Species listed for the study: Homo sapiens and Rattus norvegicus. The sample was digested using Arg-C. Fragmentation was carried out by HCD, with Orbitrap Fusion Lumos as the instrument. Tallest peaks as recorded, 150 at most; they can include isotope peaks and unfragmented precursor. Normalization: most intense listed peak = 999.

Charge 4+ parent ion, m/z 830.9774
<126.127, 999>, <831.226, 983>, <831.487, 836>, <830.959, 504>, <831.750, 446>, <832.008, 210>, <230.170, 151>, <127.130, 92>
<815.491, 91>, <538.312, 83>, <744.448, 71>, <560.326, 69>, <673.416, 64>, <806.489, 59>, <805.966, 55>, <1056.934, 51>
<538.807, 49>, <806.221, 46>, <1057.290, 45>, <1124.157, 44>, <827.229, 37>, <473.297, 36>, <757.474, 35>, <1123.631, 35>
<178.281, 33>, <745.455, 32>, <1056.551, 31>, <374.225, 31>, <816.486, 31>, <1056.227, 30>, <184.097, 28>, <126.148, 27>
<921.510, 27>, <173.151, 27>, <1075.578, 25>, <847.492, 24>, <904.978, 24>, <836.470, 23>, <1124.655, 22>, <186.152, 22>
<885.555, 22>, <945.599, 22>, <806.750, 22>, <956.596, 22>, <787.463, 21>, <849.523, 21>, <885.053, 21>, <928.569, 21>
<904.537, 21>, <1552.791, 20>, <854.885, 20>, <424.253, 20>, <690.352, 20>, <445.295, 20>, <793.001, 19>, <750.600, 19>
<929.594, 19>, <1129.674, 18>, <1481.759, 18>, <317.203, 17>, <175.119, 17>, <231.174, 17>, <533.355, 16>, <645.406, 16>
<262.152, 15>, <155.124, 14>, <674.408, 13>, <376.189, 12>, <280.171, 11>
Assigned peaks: y1 +R = 175.12 | y2 +S = 262.15 | y3 +N = 376.19 | y5 +K(tmt)N = 847.49 | y5²⁺ = 424.25 | y7²⁺ +VE = 538.31 | y11 = 1481.76 | y12 +A = 1552.79 | b1 +(tmt)-S = 317.20 | b2 +G = 374.23 | b3 +V = 473.30 | b4 +S = 560.33 | b5 +L = 673.42 | b6 +A = 744.45 | b7 +A = 815.49 | b8 +L = 928.57 | b10²⁺ +K(succ)K(tmt) = 757.47 | b11²⁺ +A = 793.00 | b12²⁺ +L = 849.52 | b13²⁺ +A = 885.05 | b18²⁺ = 1123.63 | a3 = 445.30 | tag ion = 230.17 | reporter ion = 126.13 | reporter ion = 127.13 | tag ion M+1 = 231.17 | b6 M+1 = 745.46 | b13²⁺ M+1 = 885.56
Rank 1: (tmt)-SGVSLAALK(succ)K(tmt)ALAAAGYDVEK(tmt)NNSR
Posterior probability: 90%
Modified residues: a TMT 6/10/11-plex tag on the N-terminus, succinylation on K9, a TMT 6/10/11-plex tag on K10 and a TMT 6/10/11-plex tag on K21
Formula: C137[13C]12H249N36[15N]3O45
Theoretical neutral mass: 3319.8708 Da
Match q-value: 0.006
Stretches of unproven order: K9-K10, A15-D18, V19-E20, K21-N22